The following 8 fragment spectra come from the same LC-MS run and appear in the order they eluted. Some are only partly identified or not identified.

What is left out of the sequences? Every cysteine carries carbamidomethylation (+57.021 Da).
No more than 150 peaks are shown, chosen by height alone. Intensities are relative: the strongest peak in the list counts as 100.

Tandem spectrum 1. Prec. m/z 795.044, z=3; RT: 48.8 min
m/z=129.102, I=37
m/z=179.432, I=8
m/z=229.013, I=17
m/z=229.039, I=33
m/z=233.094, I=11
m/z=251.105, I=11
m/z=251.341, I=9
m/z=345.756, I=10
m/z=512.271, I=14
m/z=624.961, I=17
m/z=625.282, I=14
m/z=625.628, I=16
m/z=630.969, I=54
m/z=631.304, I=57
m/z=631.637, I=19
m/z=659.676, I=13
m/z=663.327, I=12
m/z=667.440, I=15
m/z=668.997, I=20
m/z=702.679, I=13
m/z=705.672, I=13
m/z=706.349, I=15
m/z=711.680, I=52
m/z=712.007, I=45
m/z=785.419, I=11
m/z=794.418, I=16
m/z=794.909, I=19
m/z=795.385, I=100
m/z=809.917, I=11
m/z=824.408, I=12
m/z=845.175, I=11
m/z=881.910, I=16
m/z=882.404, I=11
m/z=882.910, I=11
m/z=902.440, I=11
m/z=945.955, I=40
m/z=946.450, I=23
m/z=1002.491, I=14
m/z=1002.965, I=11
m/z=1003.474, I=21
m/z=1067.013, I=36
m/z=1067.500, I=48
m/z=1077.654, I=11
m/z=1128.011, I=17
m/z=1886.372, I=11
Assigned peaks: 251.105: y2+, 1128.011: y19++, 902.440: b8+, 945.955: b16++, 1002.491: b17++, 1067.013: b18++, 233.094: y2-H2O+, 625.282: y10-NH3++, 946.450: b16++ isotope
Shortlist:
#1 KSELDTIDSQHRVHEDIEMT (90%)
Share of listed intensity explained: 18% | Protein: Excitatory amino acid transporter 2 (SLC1A2, P43004) | Measured neutral mass: 2382.110 Da

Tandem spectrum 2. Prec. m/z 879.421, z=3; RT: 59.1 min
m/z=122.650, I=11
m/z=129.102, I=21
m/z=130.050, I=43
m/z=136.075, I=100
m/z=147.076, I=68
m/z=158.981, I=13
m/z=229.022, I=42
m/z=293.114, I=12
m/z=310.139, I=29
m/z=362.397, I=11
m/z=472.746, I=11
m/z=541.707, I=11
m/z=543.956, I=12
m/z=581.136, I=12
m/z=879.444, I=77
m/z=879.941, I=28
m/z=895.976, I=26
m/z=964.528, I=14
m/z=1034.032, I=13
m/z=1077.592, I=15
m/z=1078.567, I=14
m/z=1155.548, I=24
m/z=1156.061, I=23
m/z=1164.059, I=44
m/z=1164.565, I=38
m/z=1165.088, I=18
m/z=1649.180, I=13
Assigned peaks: 147.076: y1+, 310.139: y2+, 964.528: b8+, 1077.592: b9+, 895.976: b15++, 1164.059: b19++, 130.050: y1-NH3+, 293.114: y2-NH3+, 1155.548: b19-NH3++, 136.075: imm Y, 1164.565: b19++ isotope
Shortlist:
#1 KLLTQHENIKNEIDNYEEDYQ (90%)
Share of listed intensity explained: 56% | Protein: Spectrin beta chain, non-erythrocytic 1 (SPTBN1, Q01082) | Measured neutral mass: 2635.241 Da

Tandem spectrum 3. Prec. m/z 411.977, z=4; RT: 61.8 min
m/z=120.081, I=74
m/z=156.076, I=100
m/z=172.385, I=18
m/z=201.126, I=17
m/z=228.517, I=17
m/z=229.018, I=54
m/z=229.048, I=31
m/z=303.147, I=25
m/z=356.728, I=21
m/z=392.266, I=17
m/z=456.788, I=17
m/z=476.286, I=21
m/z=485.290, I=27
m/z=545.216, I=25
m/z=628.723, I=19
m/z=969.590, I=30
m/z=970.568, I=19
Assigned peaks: 156.076: y1+, 303.147: y2+, 356.728: b6++, 456.788: b8++, 969.590: b9+, 485.290: b9++, 545.216: y4-H2O+, 476.286: b9-H2O++, 201.126: int TV, 120.081: imm F
Shortlist:
#1 KNIRTVVTGIEMFH (90%)
Share of listed intensity explained: 67% | Protein: Elongation factor Tu, mitochondrial (TUFM, P49411) | Measured neutral mass: 1643.879 Da

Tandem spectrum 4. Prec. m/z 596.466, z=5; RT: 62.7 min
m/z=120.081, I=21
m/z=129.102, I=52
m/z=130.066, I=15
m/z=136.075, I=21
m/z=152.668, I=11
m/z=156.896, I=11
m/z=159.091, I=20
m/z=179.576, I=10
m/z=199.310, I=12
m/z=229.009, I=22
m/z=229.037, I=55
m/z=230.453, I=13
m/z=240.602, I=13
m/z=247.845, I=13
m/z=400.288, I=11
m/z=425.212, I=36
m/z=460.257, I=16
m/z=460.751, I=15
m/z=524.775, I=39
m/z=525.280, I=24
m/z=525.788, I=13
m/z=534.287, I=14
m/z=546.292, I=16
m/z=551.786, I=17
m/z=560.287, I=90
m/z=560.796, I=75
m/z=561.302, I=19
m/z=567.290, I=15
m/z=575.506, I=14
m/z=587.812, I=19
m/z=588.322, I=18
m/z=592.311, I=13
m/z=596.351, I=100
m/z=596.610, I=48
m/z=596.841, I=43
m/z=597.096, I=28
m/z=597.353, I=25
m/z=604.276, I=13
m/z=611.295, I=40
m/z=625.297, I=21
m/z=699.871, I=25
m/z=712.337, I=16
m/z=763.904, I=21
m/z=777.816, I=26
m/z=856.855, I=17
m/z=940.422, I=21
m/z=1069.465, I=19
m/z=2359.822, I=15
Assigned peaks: 425.212: y3+, 611.295: y4+, 940.422: y7+, 1069.465: y8+, 777.816: y12++, 856.855: y14++, 460.257: b7++, 524.775: b8++, 560.287: b9++, 551.786: b9-NH3++, 625.297: b10-NH3++, 136.075: imm Y, 159.091: imm W, 525.280: b8++ isotope
Shortlist:
#1 KEIRTQYEAM(+15.99)ASSNM(+15.99)HEAEEWYRS (90%)
Share of listed intensity explained: 33% | Protein: Glial fibrillary acidic protein (GFAP, P14136) | Measured neutral mass: 2977.294 Da

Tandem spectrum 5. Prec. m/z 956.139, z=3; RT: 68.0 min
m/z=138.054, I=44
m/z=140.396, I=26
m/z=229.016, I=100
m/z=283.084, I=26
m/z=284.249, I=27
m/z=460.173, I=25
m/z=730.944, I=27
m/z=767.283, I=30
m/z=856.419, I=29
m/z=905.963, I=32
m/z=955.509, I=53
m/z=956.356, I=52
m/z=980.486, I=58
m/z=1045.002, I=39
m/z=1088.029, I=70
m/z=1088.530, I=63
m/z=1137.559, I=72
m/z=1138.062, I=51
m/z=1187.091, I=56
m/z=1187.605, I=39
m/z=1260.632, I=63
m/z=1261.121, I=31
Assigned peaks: 980.486: y19++, 1088.029: y21++, 1137.559: y22++, 1187.091: y23++, 1260.632: y24++, 1088.530: y21++ isotope, 1138.062: y22++ isotope
Shortlist:
#1 STGTFVVSQPLNYRGGARVEPADASGTE (60%)
Measured neutral mass: 2865.395 Da

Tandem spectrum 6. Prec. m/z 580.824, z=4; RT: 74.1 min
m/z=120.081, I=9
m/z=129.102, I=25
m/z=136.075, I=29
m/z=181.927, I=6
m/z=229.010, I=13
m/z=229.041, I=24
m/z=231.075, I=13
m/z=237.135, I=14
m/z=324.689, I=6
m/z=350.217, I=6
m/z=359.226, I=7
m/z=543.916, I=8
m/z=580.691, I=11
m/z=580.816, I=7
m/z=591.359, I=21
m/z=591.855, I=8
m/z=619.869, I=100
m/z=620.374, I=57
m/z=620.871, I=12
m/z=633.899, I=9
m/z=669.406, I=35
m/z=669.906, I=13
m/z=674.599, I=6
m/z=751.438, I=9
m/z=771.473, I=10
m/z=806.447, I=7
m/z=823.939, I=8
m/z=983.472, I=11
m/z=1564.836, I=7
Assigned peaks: 591.359: y10++, 619.869: y11++, 669.406: y12++, 983.472: b9+, 136.075: imm Y, 591.855: y10++ isotope, 620.374: y11++ isotope, 620.871: y11++ 2nd isotope, 669.906: y12++ isotope
Shortlist:
#1 KYVDLGGSYVGPTQNRILRLA (60%)
Measured neutral mass: 2319.267 Da

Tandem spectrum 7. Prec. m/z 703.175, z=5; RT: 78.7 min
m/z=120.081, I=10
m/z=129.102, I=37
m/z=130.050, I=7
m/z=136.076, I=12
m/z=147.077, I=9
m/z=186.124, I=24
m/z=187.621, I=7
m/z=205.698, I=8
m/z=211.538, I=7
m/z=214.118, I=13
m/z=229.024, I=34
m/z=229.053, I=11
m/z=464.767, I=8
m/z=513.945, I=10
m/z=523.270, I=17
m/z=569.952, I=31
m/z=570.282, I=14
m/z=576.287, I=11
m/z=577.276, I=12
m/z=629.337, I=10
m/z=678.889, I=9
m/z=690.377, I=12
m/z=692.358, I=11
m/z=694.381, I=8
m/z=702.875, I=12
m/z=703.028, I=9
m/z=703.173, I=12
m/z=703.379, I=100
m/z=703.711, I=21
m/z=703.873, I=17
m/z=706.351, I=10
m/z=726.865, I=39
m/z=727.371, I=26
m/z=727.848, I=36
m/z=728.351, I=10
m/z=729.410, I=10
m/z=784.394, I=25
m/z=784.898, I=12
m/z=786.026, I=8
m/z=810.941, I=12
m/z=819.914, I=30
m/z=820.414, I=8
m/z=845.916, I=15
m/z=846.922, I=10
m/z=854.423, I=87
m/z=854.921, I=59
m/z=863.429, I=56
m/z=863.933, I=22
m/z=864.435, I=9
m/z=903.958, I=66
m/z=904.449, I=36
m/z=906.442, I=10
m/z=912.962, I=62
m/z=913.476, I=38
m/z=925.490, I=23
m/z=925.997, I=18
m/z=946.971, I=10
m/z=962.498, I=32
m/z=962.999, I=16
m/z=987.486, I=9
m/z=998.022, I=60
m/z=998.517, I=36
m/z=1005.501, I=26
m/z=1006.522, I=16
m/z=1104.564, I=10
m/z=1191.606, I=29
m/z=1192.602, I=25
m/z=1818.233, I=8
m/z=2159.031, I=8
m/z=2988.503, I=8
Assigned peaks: 464.767: y9++, 629.337: y12++, 678.889: y13++, 729.410: y14++, 810.941: y15++, 925.490: y18++, 726.865: b13++, 690.377: b6-H2O+, 703.173: parent^5, 136.076: imm Y, 727.371: b13++ isotope, 925.997: y18++ isotope
Shortlist:
#1 KYVAVM(+15.99)PPHIGDQPLTGAYTVTLDGRGPSRVIS (60%)
Measured neutral mass: 3510.839 Da

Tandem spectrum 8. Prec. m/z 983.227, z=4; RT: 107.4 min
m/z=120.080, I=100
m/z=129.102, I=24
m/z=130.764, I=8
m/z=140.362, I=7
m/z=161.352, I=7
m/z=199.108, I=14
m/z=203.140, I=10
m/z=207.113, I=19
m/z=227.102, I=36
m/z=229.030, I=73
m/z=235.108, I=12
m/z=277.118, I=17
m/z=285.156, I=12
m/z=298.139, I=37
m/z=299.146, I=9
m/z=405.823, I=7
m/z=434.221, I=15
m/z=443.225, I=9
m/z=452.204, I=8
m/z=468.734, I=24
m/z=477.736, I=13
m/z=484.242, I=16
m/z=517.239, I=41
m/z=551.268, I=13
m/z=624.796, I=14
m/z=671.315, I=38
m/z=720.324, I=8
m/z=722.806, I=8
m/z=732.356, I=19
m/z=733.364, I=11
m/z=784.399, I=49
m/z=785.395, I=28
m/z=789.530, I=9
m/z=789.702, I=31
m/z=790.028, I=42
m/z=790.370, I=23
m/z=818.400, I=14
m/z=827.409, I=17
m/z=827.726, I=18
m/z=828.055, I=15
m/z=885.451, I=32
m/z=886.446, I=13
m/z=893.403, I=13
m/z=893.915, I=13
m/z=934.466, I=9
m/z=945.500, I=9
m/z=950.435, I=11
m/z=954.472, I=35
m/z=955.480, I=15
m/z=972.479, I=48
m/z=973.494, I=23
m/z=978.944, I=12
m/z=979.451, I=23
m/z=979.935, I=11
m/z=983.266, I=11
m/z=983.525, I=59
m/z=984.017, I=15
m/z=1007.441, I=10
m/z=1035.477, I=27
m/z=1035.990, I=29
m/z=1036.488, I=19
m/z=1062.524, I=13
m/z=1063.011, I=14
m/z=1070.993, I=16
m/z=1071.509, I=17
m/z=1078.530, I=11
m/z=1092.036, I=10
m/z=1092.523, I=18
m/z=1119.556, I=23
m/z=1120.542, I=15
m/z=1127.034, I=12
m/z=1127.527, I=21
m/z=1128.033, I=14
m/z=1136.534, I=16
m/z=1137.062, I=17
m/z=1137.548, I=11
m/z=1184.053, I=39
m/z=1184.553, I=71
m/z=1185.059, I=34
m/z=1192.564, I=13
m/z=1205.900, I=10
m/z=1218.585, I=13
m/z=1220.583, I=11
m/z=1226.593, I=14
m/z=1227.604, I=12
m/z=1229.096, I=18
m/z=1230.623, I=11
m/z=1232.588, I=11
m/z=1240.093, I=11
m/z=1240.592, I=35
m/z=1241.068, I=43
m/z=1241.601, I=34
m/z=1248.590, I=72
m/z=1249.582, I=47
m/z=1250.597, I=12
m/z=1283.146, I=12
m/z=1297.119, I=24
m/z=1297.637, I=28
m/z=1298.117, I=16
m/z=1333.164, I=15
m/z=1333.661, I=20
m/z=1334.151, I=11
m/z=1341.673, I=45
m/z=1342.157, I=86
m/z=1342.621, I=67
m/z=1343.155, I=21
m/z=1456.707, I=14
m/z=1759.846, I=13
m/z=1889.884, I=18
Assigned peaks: 203.140: y2+, 1456.707: y11+, 1759.846: y14+, 1136.534: y19++, 1341.673: y23++, 517.239: b4+, 671.315: b6+, 784.399: b7+, 885.451: b8+, 443.225: b8++, 972.479: b9+, 1119.556: b10+, 1248.590: b11+, 624.796: b11++, 1127.527: y19-H2O++, 1184.553: y20-NH3++, 1333.164: y23-NH3++, 434.221: b8-H2O++, 954.472: b9-H2O+, 477.736: b9-H2O++, 551.268: b10-H2O++, 285.156: int LGN, 298.139: int PEA, 120.080: imm F, 785.395: b7+ isotope, 955.480: b9-H2O+ isotope, 1128.033: y19-H2O++ isotope, 1185.059: y20-NH3++ isotope, 1249.582: b11+ isotope, 1333.661: y23-NH3++ isotope
Shortlist:
#1 KICDPGLTSFEPEALGNLVEGMDFHRFYFENLLA (90%)
Share of listed intensity explained: 37% | Protein: Calcium/calmodulin-dependent protein kinase type II subunit beta (CAMK2B, Q13554) | Measured neutral mass: 3928.879 Da

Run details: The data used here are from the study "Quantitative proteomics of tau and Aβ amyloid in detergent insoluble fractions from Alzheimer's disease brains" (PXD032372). The analysed material came from Homo sapiens. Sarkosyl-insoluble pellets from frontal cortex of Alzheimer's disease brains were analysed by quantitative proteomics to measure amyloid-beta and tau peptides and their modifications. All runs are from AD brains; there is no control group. Conditions of this sample: material: frontal cortex; clinical group: Alzheimer's disease. For digestion, Lys-N was used. The peptide ions were fragmented by HCD; the mass spectrometer was Orbitrap Eclipse.